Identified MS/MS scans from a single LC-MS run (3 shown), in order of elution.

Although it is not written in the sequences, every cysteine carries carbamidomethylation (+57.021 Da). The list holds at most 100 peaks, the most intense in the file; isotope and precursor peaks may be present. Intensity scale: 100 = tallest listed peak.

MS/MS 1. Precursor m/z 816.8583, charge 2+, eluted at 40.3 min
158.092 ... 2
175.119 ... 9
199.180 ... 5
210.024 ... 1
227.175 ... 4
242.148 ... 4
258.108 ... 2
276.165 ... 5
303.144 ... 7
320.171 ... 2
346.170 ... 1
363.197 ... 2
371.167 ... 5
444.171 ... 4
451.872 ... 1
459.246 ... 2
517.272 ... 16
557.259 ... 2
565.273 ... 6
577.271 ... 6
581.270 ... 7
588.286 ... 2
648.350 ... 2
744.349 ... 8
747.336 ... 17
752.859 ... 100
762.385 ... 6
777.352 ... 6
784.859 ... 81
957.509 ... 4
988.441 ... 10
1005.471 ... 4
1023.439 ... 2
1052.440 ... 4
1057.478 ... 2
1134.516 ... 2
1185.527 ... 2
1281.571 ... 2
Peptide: YRQEVNM[Oxidation]DAM[Oxidation]STR - 0.90
Annotation: prec-CH4SO++ at 784.859, y5-CH4SO+ at 517.272, b8-CH4SO+ at 988.441, y1+ at 175.119, b2-NH3+ at 303.144, y5+ at 581.270, b4+ at 577.271, y2+ at 276.165, b8+ at 1052.440, b2+ at 320.171, y1-NH3+ at 158.092, y3+ at 363.197, y3-NH3+ at 346.170

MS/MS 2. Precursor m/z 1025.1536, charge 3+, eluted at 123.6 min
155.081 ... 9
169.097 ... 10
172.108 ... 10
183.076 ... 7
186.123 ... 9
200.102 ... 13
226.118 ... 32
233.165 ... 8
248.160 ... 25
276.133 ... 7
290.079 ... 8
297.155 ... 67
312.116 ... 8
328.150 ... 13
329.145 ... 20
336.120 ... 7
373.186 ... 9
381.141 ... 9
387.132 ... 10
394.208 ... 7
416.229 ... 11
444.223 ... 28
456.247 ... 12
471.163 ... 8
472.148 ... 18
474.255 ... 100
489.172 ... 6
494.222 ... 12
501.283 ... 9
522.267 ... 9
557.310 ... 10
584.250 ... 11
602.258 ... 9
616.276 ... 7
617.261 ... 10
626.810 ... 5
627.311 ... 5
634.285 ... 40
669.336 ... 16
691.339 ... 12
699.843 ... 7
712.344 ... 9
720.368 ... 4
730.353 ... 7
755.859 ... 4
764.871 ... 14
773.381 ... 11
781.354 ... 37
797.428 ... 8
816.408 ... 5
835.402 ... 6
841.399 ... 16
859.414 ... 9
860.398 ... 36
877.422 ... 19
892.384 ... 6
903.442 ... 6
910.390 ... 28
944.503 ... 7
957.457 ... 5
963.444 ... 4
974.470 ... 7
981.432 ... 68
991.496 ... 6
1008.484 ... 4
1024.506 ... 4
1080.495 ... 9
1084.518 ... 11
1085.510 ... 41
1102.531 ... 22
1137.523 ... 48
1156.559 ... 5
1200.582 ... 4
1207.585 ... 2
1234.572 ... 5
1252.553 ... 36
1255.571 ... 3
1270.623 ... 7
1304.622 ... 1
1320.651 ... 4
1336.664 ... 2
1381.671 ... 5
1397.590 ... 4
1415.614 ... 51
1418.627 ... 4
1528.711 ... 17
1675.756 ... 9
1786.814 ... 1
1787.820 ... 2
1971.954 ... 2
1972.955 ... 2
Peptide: QAECLKFPQPAQFIYDGVAEFCPETK - 0.99
Annotation: y4+ at 474.255, y8+ at 981.432, internal-QPA at 297.155, y12+ at 1415.614, y10+ at 1137.523, b9-NH3+ at 1085.510, y5+ at 634.285, y6+ at 781.354, y11+ at 1252.553, b7-NH3+ at 860.398, internal-PQ at 226.118, y7+ at 910.390, internal-PAQF at 444.223, y2+ at 248.160, b9+ at 1102.531, b3+ at 329.145, b7+ at 877.422, b4-NH3+ at 472.148, internal-PQPAQF at 669.336, b13-NH3++ at 764.871, b2+ at 200.102, internal-PET at 328.150, y4-H2O+ at 456.247, b9-H2O+ at 1084.518, b5-H2O+ at 584.250, b13++ at 773.381, internal-PAQFI at 557.310, internal-CPE at 387.132, internal-PA at 169.097, y5-NH3+ at 617.261, a2+ at 172.108, b5+ at 602.258, y14+ at 1675.756, y9+ at 1080.495, internal-FPQ at 373.186, b6-H2O+ at 712.344, b7-H2O+ at 859.414, internal-KFPQ at 501.283, internal-PQPAQ at 522.267, internal-EC at 290.079, b4-H2O+ at 471.163, b3-NH3+ at 312.116, b6+ at 730.353, b2-NH3+ at 183.076, y5-H2O+ at 616.276, internal-QF at 276.133, b8+ at 974.470, b11+ at 1270.623, internal-YDG at 336.120, b12++ at 699.843, internal-PQPA at 394.208, y7-H2O+ at 892.384, b4+ at 489.172, b11-H2O++ 13C at 627.311, b11-H2O++ at 626.810, internal-PAQFIY at 720.368, y12-H2O+ at 1397.590

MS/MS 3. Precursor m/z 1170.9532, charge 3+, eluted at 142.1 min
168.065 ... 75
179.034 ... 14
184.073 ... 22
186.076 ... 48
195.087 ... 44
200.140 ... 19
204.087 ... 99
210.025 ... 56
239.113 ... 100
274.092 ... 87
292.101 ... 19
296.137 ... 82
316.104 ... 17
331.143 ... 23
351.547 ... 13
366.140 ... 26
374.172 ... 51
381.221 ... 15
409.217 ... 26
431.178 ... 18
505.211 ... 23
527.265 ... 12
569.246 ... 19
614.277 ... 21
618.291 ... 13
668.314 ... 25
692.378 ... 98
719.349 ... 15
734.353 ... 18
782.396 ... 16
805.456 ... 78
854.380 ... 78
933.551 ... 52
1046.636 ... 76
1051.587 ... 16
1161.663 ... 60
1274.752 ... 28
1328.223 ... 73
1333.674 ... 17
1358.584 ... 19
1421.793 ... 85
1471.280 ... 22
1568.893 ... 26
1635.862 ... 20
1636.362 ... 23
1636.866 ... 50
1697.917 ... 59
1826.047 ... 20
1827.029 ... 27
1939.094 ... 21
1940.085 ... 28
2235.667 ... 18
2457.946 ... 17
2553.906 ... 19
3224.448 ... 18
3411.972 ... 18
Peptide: THGICVADPFEM[Oxidation]IVLKDFFIDLKLPYSAVR - 0.90
Annotation: b2+ at 239.113, y6+ at 692.378, y12+ at 1421.793, b3+ at 296.137, b8+ at 854.380, y7+ at 805.456, y9+ at 1046.636, y10+ at 1161.663, y8+ at 933.551, internal-PFE at 374.172, y28++ at 1636.866, internal-HG at 195.087, y11+ at 1274.752, y13+ at 1568.893, b4+ at 409.217, b6+ at 668.314, internal-GIC at 331.143, b11++ at 614.277, b5+ at 569.246, a4+ at 381.221

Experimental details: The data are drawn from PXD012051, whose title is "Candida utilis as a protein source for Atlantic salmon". Sample species: Salmo salar. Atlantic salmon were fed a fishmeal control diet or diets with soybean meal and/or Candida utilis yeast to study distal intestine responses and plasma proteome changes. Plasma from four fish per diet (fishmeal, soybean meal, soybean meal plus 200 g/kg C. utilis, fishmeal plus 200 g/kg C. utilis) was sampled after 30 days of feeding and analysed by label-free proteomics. Digest: trypsin. Run on Q Exactive.